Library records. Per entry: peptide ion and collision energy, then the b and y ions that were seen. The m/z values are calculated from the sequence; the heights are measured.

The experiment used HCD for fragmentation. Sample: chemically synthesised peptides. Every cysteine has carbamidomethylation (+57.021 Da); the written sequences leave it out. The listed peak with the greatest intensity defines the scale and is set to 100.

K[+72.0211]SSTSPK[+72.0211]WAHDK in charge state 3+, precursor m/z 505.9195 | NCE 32
147.113 55 (y1)
200.103 15 (y3(2+))
235.622 7 (y4(2+))
238.621 2 (b4(2+))
262.140 41 (y2)
288.155 39 (b2)
328.661 19 (y5(2+))
375.187 15 (b3)
399.199 100 (y3)
428.719 7 (y6(2+))
470.236 79 (y4)
476.235 13 (b4)
477.246 71 (y7(2+))
520.762 32 (y8(2+))
563.267 23 (b5)
571.285 2 (y9(2+))
614.801 28 (y10(2+))
627.809 1 (b10(2+))
656.315 75 (y5)
658.318 35 (y11(2+))
660.320 3 (b6)
685.323 6 (b11(2+))
856.431 30 (y6)
860.436 5 (b7)
953.484 49 (y7)
1040.516 8 (y8)
1141.564 1 (y9)

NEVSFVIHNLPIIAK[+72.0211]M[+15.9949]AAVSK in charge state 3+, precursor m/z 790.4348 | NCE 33
147.113 21 (y1)
234.145 38 (y2)
244.093 100 (b2)
333.213 18 (y3)
343.161 51 (b3)
404.250 12 (y4)
411.723 3 (y7(2+))
430.193 8 (b4)
463.740 4 (b8(2+))
475.287 14 (y5)
520.762 10 (b9(2+))
608.852 11 (y11(2+))
622.323 17 (y6)
625.830 5 (b11(2+))
676.330 5 (b6)
774.433 4 (b14(2+))
790.945 19 (y14(2+))
822.439 20 (y7)
874.491 17 (b15(2+))
893.476 37 (y8)
926.473 6 (b8)
1006.560 45 (y9)
1014.072 8 (y18(2+))
1040.516 18 (b9)
1063.606 11 (y19(2+))
1119.644 10 (y10)
1153.600 33 (b10)
1216.697 45 (y11)
1329.781 4 (y12)
1363.737 13 (b12)
1443.824 5 (y13)
1547.858 6 (b14)
1580.883 4 (y14)

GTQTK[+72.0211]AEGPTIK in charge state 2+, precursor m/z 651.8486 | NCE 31
147.113 100 (y1)
159.076 34 (b2)
260.197 19 (y2)
287.135 52 (b3)
330.172 17 (b6(2+))
458.261 9 (y8(2+))
458.297 37 (y4)
515.319 72 (y5)
588.299 28 (b5)
644.361 42 (y6)
715.398 68 (y7)
845.400 7 (b8)
915.515 37 (y8)
1016.562 44 (y9)
1144.621 1 (y10)

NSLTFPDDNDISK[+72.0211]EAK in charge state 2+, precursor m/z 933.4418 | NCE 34
147.113 16 (y1)
202.082 47 (b2)
218.150 11 (y2)
315.166 36 (b3)
347.193 6 (y3)
416.214 20 (b4)
547.309 12 (y4)
634.341 27 (y5)
652.304 20 (y11(2+))
725.838 5 (y12(2+))
747.425 18 (y6)
862.452 5 (y7)
976.495 9 (y8)
1091.521 14 (y9)
1206.548 9 (y10)
1303.601 100 (y11)
1450.670 17 (y12)
1551.717 13 (y13)

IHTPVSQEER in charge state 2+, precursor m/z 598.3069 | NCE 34
175.119 17 (y1)
251.150 75 (b2)
304.162 9 (y2)
352.198 24 (b3)
422.712 2 (y7(2+))
541.765 5 (y9(2+))
648.295 6 (y5)
747.363 4 (y6)
844.416 100 (y7)
945.464 56 (y8)

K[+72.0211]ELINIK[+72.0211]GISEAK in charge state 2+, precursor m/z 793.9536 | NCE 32
147.113 39 (y1)
218.150 16 (y2)
330.166 63 (b2)
347.193 1 (y3)
392.234 3 (b6(2+))
434.225 41 (y4)
443.250 100 (b3)
547.309 2 (y5)
556.334 15 (b4)
604.330 38 (y6)
670.377 12 (b5)
685.382 3 (b11(2+))
783.461 4 (b6)
804.446 43 (y7)
917.530 1 (y8)
983.577 1 (b7)
1031.573 81 (y9)
1040.599 2 (b8)
1144.657 22 (y10)
1257.741 33 (y11)
1386.784 8 (y12)

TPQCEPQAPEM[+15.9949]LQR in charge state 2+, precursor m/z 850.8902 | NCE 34
175.119 25 (y1)
199.108 16 (b2)
416.262 8 (y3)
789.392 60 (y6)
860.429 22 (y7)
1085.541 100 (y9)
1214.583 16 (y10)